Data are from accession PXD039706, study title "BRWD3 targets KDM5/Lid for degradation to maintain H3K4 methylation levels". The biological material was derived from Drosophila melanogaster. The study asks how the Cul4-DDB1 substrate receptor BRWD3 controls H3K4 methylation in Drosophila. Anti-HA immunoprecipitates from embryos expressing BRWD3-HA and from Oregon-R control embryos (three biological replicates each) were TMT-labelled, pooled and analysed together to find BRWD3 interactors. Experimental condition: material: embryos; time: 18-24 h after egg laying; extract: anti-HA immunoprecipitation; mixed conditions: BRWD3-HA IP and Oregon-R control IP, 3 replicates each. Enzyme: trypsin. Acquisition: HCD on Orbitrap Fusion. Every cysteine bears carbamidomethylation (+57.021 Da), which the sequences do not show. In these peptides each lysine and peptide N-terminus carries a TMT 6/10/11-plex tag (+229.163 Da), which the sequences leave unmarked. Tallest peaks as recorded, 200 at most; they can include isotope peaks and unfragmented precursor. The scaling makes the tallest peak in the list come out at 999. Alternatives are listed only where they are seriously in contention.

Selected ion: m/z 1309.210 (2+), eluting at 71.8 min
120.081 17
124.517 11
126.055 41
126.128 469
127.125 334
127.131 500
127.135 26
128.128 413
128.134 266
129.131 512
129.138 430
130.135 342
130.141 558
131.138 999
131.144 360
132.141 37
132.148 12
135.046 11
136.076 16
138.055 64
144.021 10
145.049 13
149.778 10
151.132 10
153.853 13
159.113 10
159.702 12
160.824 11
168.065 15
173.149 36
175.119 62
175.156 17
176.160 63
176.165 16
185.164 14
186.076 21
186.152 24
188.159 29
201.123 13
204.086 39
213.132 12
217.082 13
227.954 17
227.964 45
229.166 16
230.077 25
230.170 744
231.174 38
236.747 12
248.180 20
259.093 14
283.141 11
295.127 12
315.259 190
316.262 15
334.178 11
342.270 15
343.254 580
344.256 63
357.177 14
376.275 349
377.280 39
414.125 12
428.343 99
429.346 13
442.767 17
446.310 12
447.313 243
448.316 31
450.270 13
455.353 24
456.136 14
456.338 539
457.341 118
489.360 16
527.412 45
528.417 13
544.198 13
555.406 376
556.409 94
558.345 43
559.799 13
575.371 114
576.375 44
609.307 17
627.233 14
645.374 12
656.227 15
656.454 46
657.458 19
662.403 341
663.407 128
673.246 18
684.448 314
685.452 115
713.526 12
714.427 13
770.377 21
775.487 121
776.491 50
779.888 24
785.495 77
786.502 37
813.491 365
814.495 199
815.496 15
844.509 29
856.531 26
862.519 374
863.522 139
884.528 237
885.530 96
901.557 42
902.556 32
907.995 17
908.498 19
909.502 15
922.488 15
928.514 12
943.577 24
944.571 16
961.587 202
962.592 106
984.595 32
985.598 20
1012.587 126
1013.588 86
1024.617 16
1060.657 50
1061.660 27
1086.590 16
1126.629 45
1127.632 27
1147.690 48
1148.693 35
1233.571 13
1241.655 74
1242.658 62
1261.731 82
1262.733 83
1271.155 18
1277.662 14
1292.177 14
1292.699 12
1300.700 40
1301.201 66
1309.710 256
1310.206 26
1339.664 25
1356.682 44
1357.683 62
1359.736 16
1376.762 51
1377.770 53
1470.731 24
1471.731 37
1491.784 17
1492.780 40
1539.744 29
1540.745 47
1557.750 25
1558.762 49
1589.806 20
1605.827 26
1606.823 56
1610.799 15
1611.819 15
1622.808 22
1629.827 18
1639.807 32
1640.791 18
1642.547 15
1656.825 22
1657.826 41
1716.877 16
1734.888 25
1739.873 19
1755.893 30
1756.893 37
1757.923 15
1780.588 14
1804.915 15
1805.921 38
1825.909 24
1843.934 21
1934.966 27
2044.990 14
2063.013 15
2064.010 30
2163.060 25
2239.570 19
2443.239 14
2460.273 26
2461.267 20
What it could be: {"LIVEEAQNDDNSVVSLSQAK": "very high, 99%"}
Molecular formula: C106[13C]8H191N27[15N]2O40 | Theoretical neutral mass: 2616.4012 Da | Share of listed intensity explained: 87% | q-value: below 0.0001 | Residues whose order the peaks leave open: none
Interpreted peaks:
  376.275 y1
  447.313 y2
  575.371 y3
  662.403 y4
  775.487 y5
  862.519 y6
  961.587 y7
  1060.657 y8
  1147.690 y9
  1261.731 y10
  1376.762 y11
  1491.784 y12
  1605.827 y13
  1804.915 y15
  2063.013 y17
  343.254 b1
  456.338 b2
  555.406 b3
  684.448 b4
  813.491 b5
  884.528 b6
  1012.587 b7
  1126.629 b8
  1241.655 b9
  1356.682 b10
  1470.731 b11
  1557.750 b12
  1656.825 b13
  1755.893 b14
  558.345 y3-NH3
  645.374 y4-NH3
  844.509 y6-H2O
  943.577 y7-H2O
  1359.736 y11-NH3
  2044.990 y17-H2O
  1339.664 b10-NH3
  1539.744 b12-H2O
  1639.807 b13-NH3
  1825.909 b15-NH3
  315.259 a1
  428.343 a2
  527.412 a3
  656.454 a4
  785.495 a5
  856.531 a6
  984.595 a7
  1300.700 precursor-NH3²⁺
  201.123 internal SL
  230.077 internal ND
  259.093 internal EE
  230.170 cleaved tag
  126.128 reporter ion
  127.125 reporter ion
  127.131 reporter ion
  127.135 reporter ion
  128.128 reporter ion
  128.134 reporter ion
  129.131 reporter ion
  129.138 reporter ion
  130.135 reporter ion
  130.141 reporter ion
  131.138 reporter ion
  131.144 reporter ion
  132.141 reporter ion+i
  132.148 reporter ion+i
  231.174 cleaved tag+i
  316.262 a1+i
  344.256 b1+i
  377.280 y1+i
  429.346 a2+i
  448.316 y2+i
  457.341 b2+i
  528.417 a3+i
  556.409 b3+i
  576.375 y3+i
  657.458 a4+i
  663.407 y4+i
  685.452 b4+i
  776.491 y5+i
  786.502 a5+i
  814.495 b5+i
  815.496 b5+2i
  863.522 y6+i
  885.530 b6+i
  962.592 y7+i
  985.598 a7+i
  1013.588 b7+i
  1061.660 y8+i
  1127.632 b8+i
  1148.693 y9+i
  1242.658 b9+i
  1262.733 y10+i
  1301.201 precursor-NH3²⁺+i
  1357.683 b10+i
  1377.770 y11+i
  1471.731 b11+i
  1540.745 b12-H2O+i
  1657.826 b13+i
  1756.893 b14+i
  2064.010 y17+i